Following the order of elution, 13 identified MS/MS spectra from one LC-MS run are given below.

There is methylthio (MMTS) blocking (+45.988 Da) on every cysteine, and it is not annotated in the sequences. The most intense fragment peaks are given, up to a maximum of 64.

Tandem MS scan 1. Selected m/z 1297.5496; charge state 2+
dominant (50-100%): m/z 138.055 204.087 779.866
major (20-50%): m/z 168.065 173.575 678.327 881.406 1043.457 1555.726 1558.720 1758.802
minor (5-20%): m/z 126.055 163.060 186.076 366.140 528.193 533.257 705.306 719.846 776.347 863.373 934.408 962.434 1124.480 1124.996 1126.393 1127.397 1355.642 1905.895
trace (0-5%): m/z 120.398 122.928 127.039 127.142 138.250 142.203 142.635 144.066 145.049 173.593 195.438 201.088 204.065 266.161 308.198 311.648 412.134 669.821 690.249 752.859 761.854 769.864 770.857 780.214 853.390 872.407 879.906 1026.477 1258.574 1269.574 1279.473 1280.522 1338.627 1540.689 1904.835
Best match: AEPPLN[+1038.3751]ASAGDQEEK
Est. probability: 0.90
Peak annotations: 533.257 is y4+ | 705.306 is y6+ | 776.347 is y7+ | 863.373 is y8+ | 934.408 is y9+ | 1355.642 is y13+ | 678.327 is y13++ | 201.088 is b2+ | 1338.627 is y13-NH3+ | 669.821 is y13-NH3++ | 138.055 is oxonium HexNAc fragment | 144.066 is oxonium HexNAc fragment | 168.065 is oxonium HexNAc-2H2O | 186.076 is oxonium HexNAc-H2O | 204.087 is oxonium HexNAc | 366.140 is oxonium HexHexNAc | 528.193 is oxonium Hex2HexNAc | 879.906 is Y1++ | 1555.726 is Y0+ | 1758.802 is Y1+ | 308.198 is int PPL

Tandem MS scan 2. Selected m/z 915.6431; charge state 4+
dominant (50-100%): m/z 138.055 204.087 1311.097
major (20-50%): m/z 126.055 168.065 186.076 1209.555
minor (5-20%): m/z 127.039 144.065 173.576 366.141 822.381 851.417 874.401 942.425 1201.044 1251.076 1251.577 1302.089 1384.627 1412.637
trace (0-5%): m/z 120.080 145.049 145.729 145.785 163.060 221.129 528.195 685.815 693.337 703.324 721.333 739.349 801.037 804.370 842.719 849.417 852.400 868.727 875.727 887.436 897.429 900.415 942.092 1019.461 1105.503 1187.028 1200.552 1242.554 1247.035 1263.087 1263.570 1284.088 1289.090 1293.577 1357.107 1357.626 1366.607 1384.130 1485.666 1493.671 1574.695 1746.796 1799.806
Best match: FTFTSHTPGEHQICLHSN[+1241.4545]STK
Est. probability: 0.90
Peak annotations: 721.333 is b6+ | 822.381 is b7+ | 1105.503 is b10+ | 1242.554 is b11+ | 685.815 is b12++ | 703.324 is b6-H2O+ | 804.370 is b7-H2O+ | 221.129 is a2+ | 693.337 is a6+ | 138.055 is oxonium HexNAc fragment | 144.065 is oxonium HexNAc fragment | 168.065 is oxonium HexNAc-2H2O | 186.076 is oxonium HexNAc-H2O | 204.087 is oxonium HexNAc | 366.141 is oxonium HexHexNAc | 528.195 is oxonium Hex2HexNAc | 874.401 is Y1+++ | 942.092 is Y2+++ | 1209.555 is Y0++ | 1311.097 is Y1++ | 1384.130 is Y1+Fuc++ | 1412.637 is Y2++ | 1485.666 is Y2+Fuc++ | 1493.671 is Y3++ | 1574.695 is Y4++ | 120.080 is immonium F | 942.425 is Y2+++ isotope | 1384.627 is Y1+Fuc++ isotope

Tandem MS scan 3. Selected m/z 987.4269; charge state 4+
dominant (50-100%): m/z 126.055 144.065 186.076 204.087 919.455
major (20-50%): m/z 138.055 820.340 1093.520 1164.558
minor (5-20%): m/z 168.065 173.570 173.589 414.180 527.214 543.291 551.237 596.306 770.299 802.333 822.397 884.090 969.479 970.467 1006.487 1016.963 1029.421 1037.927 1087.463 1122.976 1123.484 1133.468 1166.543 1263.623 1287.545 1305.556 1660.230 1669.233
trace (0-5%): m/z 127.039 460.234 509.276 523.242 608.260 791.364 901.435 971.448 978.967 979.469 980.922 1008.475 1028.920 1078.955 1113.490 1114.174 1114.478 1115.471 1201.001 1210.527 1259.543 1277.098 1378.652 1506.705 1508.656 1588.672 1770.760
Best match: EFHHGPDPTDTAPGEQDQDVASSPPESSFQK with O-linked sugar of composition HexNAc3 (+609.238 Da) (unlocalised)
Est. probability: 0.90
Peak annotations: 509.276 is y4+ | 596.306 is y5+ | 822.397 is y7+ | 919.455 is y8+ | 460.234 is y8++ | 1006.487 is y9+ | 1093.520 is y10+ | 1164.558 is y11+ | 1263.623 is y12+ | 1378.652 is y13+ | 1506.705 is y14+ | 1016.963 is y19++ | 414.180 is b3+ | 551.237 is b4+ | 608.260 is b5+ | 820.340 is b7+ | 1133.468 is b10+ | 1305.556 is b12+ | 1588.672 is b15+ | 1037.927 is b19++ | 1087.463 is b20++ | 1122.976 is b21++ | 802.333 is b7-H2O+ | 1287.545 is b12-H2O+ | 1028.920 is b19-H2O++ | 1029.421 is b19-NH3++ | 1078.955 is b20-NH3++ | 1201.001 is b23-H2O++ | 523.242 is a4+ | 138.055 is oxonium HexNAc fragment | 144.065 is oxonium HexNAc fragment | 168.065 is oxonium HexNAc-2H2O | 186.076 is oxonium HexNAc-H2O | 204.087 is oxonium HexNAc | 1669.233 is Y0++ | 527.214 is int PGEQD | 1123.484 is b21++ isotope

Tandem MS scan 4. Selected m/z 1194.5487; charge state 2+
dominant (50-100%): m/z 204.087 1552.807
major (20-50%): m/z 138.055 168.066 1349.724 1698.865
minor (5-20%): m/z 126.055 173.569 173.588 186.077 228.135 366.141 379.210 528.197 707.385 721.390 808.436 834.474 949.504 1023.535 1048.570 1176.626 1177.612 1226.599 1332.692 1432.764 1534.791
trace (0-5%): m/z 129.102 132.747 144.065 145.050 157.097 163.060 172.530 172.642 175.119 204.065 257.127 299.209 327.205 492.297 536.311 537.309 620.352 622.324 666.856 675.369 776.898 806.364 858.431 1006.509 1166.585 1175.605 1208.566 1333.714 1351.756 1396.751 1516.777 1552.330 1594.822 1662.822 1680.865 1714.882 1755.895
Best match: GVAVTN[+1038.3751]TSQLGFR
Est. probability: 0.90
Peak annotations: 175.119 is y1+ | 379.210 is y3+ | 492.297 is y4+ | 620.352 is y5+ | 707.385 is y6+ | 808.436 is y7+ | 1023.535 is y9+ | 157.097 is b2+ | 228.135 is b3+ | 327.205 is b4+ | 858.431 is b9+ | 1175.605 is b12+ | 1006.509 is y9-NH3+ | 129.102 is a2+ | 299.209 is a4+ | 138.055 is oxonium HexNAc fragment | 144.065 is oxonium HexNAc fragment | 168.066 is oxonium HexNAc-2H2O | 186.077 is oxonium HexNAc-H2O | 204.087 is oxonium HexNAc | 366.141 is oxonium HexHexNAc | 528.197 is oxonium Hex2HexNAc | 675.369 is Y0++ | 776.898 is Y1++ | 1349.724 is Y0+ | 1552.807 is Y1+ | 1698.865 is Y1+Fuc+ | 1755.895 is Y2+

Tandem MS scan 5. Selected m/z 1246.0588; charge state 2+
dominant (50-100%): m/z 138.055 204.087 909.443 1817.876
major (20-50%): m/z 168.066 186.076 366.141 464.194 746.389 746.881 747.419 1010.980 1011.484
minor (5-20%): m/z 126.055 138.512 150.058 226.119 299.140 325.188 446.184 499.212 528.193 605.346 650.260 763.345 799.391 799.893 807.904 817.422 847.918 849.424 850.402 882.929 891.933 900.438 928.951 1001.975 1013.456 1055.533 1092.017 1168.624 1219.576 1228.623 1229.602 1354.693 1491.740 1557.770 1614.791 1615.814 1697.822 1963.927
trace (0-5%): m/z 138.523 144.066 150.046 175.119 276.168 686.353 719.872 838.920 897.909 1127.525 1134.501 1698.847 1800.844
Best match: YYHGELSYLN[+876.3223]VTR
Est. probability: 0.90
Peak annotations: 175.119 is y1+ | 276.168 is y2+ | 464.194 is b3+ | 650.260 is b5+ | 763.345 is b6+ | 747.419 is y6-H2O+ | 446.184 is b3-H2O+ | 299.140 is a2+ | 138.055 is oxonium HexNAc fragment | 144.066 is oxonium HexNAc fragment | 168.066 is oxonium HexNAc-2H2O | 186.076 is oxonium HexNAc-H2O | 204.087 is oxonium HexNAc | 366.141 is oxonium HexHexNAc | 528.193 is oxonium Hex2HexNAc | 807.904 is Y0++ | 909.443 is Y1++ | 1010.980 is Y2++ | 1092.017 is Y3++ | 1614.791 is Y0+ | 1817.876 is Y1+ | 1963.927 is Y1+Fuc+ | 1011.484 is Y2++ isotope

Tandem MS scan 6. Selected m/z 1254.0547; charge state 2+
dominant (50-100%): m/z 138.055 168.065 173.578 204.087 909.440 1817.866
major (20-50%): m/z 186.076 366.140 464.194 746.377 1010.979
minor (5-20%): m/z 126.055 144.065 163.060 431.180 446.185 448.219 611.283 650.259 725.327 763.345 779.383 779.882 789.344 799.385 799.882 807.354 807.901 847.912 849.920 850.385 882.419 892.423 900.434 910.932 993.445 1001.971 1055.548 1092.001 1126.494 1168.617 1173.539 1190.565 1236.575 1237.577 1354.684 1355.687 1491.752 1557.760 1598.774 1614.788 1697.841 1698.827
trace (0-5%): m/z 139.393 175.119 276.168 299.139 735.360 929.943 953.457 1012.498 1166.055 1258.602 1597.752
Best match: YYHGELSYLN[+892.3172]VTR
Est. probability: 0.90
Peak annotations: 175.119 is y1+ | 276.168 is y2+ | 464.194 is b3+ | 650.259 is b5+ | 763.345 is b6+ | 446.185 is b3-H2O+ | 299.139 is a2+ | 138.055 is oxonium HexNAc fragment | 144.065 is oxonium HexNAc fragment | 168.065 is oxonium HexNAc-2H2O | 186.076 is oxonium HexNAc-H2O | 204.087 is oxonium HexNAc | 366.140 is oxonium HexHexNAc | 807.901 is Y0++ | 909.440 is Y1++ | 1010.979 is Y2++ | 1092.001 is Y3++ | 1614.788 is Y0+ | 1817.866 is Y1+

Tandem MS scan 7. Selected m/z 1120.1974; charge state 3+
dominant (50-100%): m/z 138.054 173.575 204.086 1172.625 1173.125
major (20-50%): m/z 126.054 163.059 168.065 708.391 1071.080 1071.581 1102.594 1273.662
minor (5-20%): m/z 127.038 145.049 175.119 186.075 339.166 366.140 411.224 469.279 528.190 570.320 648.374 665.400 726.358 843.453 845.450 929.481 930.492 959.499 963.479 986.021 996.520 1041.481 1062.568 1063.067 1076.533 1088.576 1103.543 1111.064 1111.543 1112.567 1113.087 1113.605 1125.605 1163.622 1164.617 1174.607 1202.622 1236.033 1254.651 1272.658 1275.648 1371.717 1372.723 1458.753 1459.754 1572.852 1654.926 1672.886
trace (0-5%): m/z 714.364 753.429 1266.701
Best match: GILN[+1216.4229]ATLSVAEINHPVTTYK at M+1
Est. probability: 0.90
Peak annotations: 411.224 is y3+ | 708.391 is y6+ | 845.450 is y7+ | 959.499 is y8+ | 1272.658 is y11+ | 1371.717 is y12+ | 1458.753 is y13+ | 1672.886 is y15+ | 929.481 is y17++ | 986.021 is y18++ | 469.279 is b5+ | 570.320 is b6+ | 1254.651 is y11-H2O+ | 665.400 is b7-H2O+ | 753.429 is b8-NH3+ | 138.054 is oxonium HexNAc fragment | 168.065 is oxonium HexNAc-2H2O | 186.075 is oxonium HexNAc-H2O | 204.086 is oxonium HexNAc | 366.140 is oxonium HexHexNAc | 528.190 is oxonium Hex2HexNAc | 1071.080 is Y0++ | 1172.625 is Y1++ | 1071.581 is Y0++ isotope | 1173.125 is Y1++ isotope | 1273.662 is y11+ isotope | 1372.723 is y12+ isotope | 1459.754 is y13+ isotope

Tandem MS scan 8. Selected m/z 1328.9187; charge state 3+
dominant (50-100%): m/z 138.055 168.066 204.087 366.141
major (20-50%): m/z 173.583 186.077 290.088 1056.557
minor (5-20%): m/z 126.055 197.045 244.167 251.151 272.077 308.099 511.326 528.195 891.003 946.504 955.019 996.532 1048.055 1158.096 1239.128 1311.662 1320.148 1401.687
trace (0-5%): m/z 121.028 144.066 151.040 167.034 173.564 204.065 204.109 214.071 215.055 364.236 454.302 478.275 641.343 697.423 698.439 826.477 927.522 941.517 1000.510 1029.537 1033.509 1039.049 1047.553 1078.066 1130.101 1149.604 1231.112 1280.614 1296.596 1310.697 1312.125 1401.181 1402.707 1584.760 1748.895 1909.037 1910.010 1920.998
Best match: LHINYNN[+2074.7094]LTESVGPLPK at M+1
Est. probability: 0.90
Peak annotations: 244.167 is y2+ | 454.302 is y4+ | 511.326 is y5+ | 697.423 is y7+ | 826.477 is y8+ | 927.522 is y9+ | 251.151 is b2+ | 364.236 is b3+ | 478.275 is b4+ | 641.343 is b5+ | 138.055 is oxonium HexNAc fragment | 144.066 is oxonium HexNAc fragment | 168.066 is oxonium HexNAc-2H2O | 186.077 is oxonium HexNAc-H2O | 204.087 is oxonium HexNAc | 290.088 is oxonium NeuGc-H2O | 308.099 is oxonium NeuGc | 366.141 is oxonium HexHexNAc | 528.195 is oxonium Hex2HexNAc | 955.019 is Y0++ | 1056.557 is Y1++ | 1158.096 is Y2++ | 1239.128 is Y3++ | 1320.148 is Y4++ | 1401.181 is Y5++ | 1909.037 is Y0+ | 1401.687 is Y5++ isotope

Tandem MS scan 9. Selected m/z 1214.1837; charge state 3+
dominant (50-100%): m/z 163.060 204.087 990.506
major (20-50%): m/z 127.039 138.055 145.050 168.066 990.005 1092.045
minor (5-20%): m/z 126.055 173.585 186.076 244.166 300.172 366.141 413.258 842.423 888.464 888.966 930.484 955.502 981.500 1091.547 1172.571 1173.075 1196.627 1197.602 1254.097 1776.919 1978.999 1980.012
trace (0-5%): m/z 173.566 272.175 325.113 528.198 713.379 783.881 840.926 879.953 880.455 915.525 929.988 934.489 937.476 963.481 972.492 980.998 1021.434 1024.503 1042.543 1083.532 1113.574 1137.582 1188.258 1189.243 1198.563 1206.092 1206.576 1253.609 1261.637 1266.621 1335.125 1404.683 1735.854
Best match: LWLYHELSAFN[+1864.6342]GTPK
Est. probability: 0.90
Peak annotations: 244.166 is y2+ | 300.172 is b2+ | 413.258 is b3+ | 713.379 is b5+ | 842.423 is b6+ | 955.502 is b7+ | 1042.543 is b8+ | 1113.574 is b9+ | 272.175 is a2+ | 138.055 is oxonium HexNAc fragment | 168.066 is oxonium HexNAc-2H2O | 186.076 is oxonium HexNAc-H2O | 204.087 is oxonium HexNAc | 366.141 is oxonium HexHexNAc | 528.198 is oxonium Hex2HexNAc | 888.464 is Y0++ | 990.005 is Y1++ | 1091.547 is Y2++ | 1172.571 is Y3++ | 1253.609 is Y4++ | 1978.999 is Y1+ | 888.966 is Y0++ isotope | 990.506 is Y1++ isotope | 1173.075 is Y3++ isotope | 1980.012 is Y1+ isotope

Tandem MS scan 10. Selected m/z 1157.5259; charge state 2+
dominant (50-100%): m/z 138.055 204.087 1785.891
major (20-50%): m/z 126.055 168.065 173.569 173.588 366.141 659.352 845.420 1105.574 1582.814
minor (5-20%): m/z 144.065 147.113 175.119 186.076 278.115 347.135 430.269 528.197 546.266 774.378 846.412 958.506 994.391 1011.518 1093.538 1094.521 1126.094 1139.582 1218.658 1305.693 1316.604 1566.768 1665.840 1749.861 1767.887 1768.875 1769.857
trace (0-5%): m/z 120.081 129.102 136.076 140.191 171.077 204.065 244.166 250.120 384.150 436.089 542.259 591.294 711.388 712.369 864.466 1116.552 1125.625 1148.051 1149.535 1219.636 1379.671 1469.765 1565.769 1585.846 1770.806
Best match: N[+730.2644]YSIFLADINQER at M+1
Est. probability: 0.90
Peak annotations: 175.119 is y1+ | 546.266 is y4+ | 659.352 is y5+ | 774.378 is y6+ | 845.420 is y7+ | 958.506 is y8+ | 1105.574 is y9+ | 1218.658 is y10+ | 1305.693 is y11+ | 278.115 is b2+ | 347.135 is b3-H2O+ | 250.120 is a2+ | 138.055 is oxonium HexNAc fragment | 144.065 is oxonium HexNAc fragment | 168.065 is oxonium HexNAc-2H2O | 186.076 is oxonium HexNAc-H2O | 204.087 is oxonium HexNAc | 366.141 is oxonium HexHexNAc | 528.197 is oxonium Hex2HexNAc | 1582.814 is Y0+ | 1785.891 is Y1+ | 120.081 is immonium F | 136.076 is immonium Y

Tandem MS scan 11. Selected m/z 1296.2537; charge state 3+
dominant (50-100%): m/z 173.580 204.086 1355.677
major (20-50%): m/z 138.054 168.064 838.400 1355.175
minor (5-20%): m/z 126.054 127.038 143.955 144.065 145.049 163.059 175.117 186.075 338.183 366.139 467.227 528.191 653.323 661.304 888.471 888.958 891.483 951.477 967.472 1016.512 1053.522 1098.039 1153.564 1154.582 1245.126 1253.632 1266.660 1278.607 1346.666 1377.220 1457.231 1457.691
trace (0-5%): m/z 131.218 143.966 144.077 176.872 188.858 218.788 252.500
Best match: GLVMNYPHITN[+1378.4757]LTTLGQSVEYR at M+2
Est. probability: 0.90
Peak annotations: 175.117 is y1+ | 338.183 is y2+ | 467.227 is y3+ | 653.323 is y5+ | 838.400 is y7+ | 951.477 is y8+ | 1153.564 is y10+ | 1266.660 is y11+ | 1053.522 is y18++ | 661.304 is b6-NH3+ | 138.054 is oxonium HexNAc fragment | 144.065 is oxonium HexNAc fragment | 168.064 is oxonium HexNAc-2H2O | 186.075 is oxonium HexNAc-H2O | 204.086 is oxonium HexNAc | 366.139 is oxonium HexHexNAc | 528.191 is oxonium Hex2HexNAc | 1253.632 is Y0++ | 1355.175 is Y1++ | 1355.677 is Y1++ isotope

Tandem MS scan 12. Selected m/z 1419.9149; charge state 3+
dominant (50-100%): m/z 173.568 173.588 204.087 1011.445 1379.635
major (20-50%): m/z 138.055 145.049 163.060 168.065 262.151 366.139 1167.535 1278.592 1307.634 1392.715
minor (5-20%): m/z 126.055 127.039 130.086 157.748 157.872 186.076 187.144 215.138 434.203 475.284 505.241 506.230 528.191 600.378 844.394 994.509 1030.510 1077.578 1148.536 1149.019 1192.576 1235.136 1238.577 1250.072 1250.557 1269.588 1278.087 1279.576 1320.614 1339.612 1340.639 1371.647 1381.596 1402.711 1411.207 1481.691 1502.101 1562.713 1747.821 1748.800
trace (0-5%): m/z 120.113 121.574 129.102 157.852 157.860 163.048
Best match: MKPSPCEVIN[+1702.5813]ATAGVPCFLAGDSR
Est. probability: 0.90
Peak annotations: 262.151 is y2+ | 434.203 is y4+ | 505.241 is y5+ | 1011.445 is y9+ | 506.230 is y9++ | 1167.535 is y11+ | 1238.577 is y12+ | 1339.612 is y13+ | 1148.536 is y22++ | 138.055 is oxonium HexNAc fragment | 168.065 is oxonium HexNAc-2H2O | 186.076 is oxonium HexNAc-H2O | 204.087 is oxonium HexNAc | 366.139 is oxonium HexHexNAc | 528.191 is oxonium Hex2HexNAc | 1278.087 is Y0++ | 1379.635 is Y1++ | 1278.592 is Y0++ isotope

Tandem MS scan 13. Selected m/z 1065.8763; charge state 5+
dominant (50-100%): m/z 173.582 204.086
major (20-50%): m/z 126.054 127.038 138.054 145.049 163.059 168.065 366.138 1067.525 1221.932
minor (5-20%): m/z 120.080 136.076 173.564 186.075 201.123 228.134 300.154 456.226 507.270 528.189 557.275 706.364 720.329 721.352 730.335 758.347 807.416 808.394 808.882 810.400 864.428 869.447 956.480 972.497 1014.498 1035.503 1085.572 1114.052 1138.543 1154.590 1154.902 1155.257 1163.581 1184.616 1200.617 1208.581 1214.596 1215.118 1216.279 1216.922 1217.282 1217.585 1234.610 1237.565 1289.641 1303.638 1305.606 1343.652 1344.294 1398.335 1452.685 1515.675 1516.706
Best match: RGDDLYTN[+1864.6342]VTVSLVEALVGFEM[+15.9949]DITHLDGHK
Est. probability: 0.90
Peak annotations: 456.226 is y4+ | 706.364 is y6+ | 807.416 is y7+ | 1035.503 is y9+ | 1515.675 is y13+ | 758.347 is y13++ | 864.428 is y15++ | 1114.052 is y20++ | 1163.581 is y21++ | 557.275 is b5+ | 720.329 is b6+ | 1234.610 is b11+ | 1154.590 is y21-H2O++ | 1217.585 is b11-NH3+ | 1303.638 is b12-H2O+ | 138.054 is oxonium HexNAc fragment | 168.065 is oxonium HexNAc-2H2O | 186.075 is oxonium HexNAc-H2O | 204.086 is oxonium HexNAc | 366.138 is oxonium HexHexNAc | 528.189 is oxonium Hex2HexNAc | 1221.932 is Y1+++ | 1289.641 is Y2+++ | 1343.652 is Y3+++ | 201.123 is int VT | 300.154 is int VEA | 120.080 is immonium F | 136.076 is immonium Y

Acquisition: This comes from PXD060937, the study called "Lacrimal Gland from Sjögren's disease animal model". Biological source: Mus musculus. The study compares the lacrimal gland proteome of a mouse model of Sjögren's disease and aqueous-deficient dry eye with wild-type control mice. Lacrimal glands from 38-week-old male NOD-derived NOR/LtJ mice and age- and sex-matched BALB/c controls were analysed by label-free quantitative proteomics. Experimental condition: material: lacrimal gland; strain: BALB/c; health: healthy control; time: 38 weeks of age; extract: urea lysate, S-Trap tryptic digest. Proteolytic enzyme: trypsin. Setup: Orbitrap Fusion ETD, HCD.